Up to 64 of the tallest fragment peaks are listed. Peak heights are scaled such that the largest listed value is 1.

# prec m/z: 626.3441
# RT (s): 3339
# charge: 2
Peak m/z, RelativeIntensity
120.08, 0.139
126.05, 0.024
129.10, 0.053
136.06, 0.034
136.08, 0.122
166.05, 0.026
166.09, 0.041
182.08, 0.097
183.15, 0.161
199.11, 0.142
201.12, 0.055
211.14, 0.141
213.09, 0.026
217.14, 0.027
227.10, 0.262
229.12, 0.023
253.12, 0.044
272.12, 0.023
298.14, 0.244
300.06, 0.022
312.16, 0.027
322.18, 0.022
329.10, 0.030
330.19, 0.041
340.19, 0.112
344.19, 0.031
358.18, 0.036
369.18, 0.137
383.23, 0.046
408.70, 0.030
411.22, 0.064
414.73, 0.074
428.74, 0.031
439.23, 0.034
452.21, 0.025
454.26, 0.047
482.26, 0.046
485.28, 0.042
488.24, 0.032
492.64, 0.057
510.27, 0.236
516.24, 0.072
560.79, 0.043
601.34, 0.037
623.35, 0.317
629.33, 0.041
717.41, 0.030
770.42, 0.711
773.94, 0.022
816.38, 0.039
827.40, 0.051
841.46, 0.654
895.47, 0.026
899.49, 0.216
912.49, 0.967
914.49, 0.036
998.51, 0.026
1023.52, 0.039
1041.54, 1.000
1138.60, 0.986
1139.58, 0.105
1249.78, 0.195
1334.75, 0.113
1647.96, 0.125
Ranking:
1) LPEAAFLARTY (99%)
Modifications: none; Molecular formula: C59H90N14O16; Precursor error: +6.2 ppm; Bonds covered: 10 of 10; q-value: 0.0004; Residues whose order the peaks leave open: none
Peaks accounted for: 120.08 imm(F), 136.08 imm(Y), 182.08 y1, 183.15 a2, 199.11 internal-PE-CO, 211.14 b2, 227.10 internal-PE, 272.12 internal-EAA, 298.14 internal-PEA, 322.18 b3-H2O, 340.19 b3, 369.18 internal-PEAA, 383.23 a4, 411.22 b4, 439.23 y3, 454.26 a5, 482.26 b5, 485.28 b9(2+), 510.27 y4, 516.24 internal-PEAAF, 560.79 y10-H2O(2+), 601.34 a6, 623.35 y5, 629.33 b6, 770.42 y6, 841.46 y7, 895.47 y8-NH3, 912.49 y8, 1023.52 y9-H2O, 1041.54 y9, 1138.60 y10

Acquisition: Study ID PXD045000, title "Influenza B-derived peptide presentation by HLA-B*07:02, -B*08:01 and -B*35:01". Sample origin: Homo sapiens. Recorded for this sample: strain: C1R.B*35:01; material: B-lymphoblastoid cells; genotype: transfected with HLA-B*35:01; treatment: uninfected; extract: HLA class I peptides immunopurified with W6/32 antibody; fraction: pool 5. Sample preparation did not include digestion with a protease. Run on Q Exactive.